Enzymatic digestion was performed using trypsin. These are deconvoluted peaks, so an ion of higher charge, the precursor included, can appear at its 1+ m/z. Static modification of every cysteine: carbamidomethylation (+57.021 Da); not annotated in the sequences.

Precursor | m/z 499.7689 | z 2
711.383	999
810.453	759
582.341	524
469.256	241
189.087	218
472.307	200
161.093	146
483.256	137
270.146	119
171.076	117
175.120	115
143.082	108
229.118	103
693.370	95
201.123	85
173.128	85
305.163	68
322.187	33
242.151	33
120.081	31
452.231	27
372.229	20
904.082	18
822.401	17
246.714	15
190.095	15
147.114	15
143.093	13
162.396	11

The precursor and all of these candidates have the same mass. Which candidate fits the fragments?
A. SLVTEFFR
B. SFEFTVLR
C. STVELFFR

Answer: C

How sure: 0.99
Identified fragments: 711.383 y5+, 810.453 y6+, 582.341 y4+, 469.256 y3+, 189.087 b2+, 161.093 a2+, 270.146 b3-H2O+, 171.076 b2-H2O+, 175.120 y1+, 229.118 internal VE, 693.370 y5-H2O+, 201.123 internal TV, 173.128 internal TV-CO, 305.163 y2-NH3+, 322.187 y2+, 120.081 immonium F, 452.231 y3-NH3+